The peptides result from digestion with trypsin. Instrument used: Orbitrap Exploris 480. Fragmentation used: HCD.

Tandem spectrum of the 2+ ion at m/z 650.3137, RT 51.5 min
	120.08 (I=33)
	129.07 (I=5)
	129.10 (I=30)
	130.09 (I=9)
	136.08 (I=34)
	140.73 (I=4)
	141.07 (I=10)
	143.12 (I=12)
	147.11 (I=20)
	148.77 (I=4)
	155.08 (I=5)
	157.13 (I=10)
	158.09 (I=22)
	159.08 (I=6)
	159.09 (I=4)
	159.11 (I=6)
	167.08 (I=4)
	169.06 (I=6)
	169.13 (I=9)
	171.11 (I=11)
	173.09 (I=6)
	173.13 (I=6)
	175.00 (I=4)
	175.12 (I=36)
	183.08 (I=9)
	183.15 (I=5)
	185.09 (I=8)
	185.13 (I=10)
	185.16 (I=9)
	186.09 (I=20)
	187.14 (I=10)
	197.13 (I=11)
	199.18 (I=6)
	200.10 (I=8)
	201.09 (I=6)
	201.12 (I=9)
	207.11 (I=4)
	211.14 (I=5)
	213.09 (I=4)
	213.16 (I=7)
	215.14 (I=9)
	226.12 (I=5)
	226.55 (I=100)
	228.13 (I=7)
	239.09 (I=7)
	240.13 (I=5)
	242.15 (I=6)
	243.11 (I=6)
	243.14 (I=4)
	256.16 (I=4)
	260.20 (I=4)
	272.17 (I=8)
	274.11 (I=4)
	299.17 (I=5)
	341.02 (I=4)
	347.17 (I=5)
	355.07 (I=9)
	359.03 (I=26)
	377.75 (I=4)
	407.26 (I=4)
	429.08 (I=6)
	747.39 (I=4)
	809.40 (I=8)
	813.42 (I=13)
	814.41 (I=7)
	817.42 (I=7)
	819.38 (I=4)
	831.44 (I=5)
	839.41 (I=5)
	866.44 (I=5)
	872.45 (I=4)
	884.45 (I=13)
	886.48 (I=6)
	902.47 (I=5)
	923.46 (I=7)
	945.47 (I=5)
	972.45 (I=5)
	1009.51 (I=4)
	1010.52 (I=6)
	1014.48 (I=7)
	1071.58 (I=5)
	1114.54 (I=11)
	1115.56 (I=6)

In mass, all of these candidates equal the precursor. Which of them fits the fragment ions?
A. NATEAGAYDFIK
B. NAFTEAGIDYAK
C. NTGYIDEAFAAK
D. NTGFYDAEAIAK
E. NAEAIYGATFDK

A. b and y ions that find a matching peak: 7 for A, 4 for B, 1 for C, 1 for D and 3 for E.

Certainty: 99%
What each peak is:
- 120.08: immonium F
- 129.10: y1-H2O+
- 130.09: y1-NH3+
- 136.08: immonium Y
- 147.11: y1+
- 158.09: a2+
- 169.06: b2-NH3+
- 186.09: b2+
- 200.10: internal-AGA
- 260.20: y2+
- 407.26: y3+
- 813.42: y7+
- 866.44: y8-H2O+
- 884.45: y8+
- 1114.54: y10+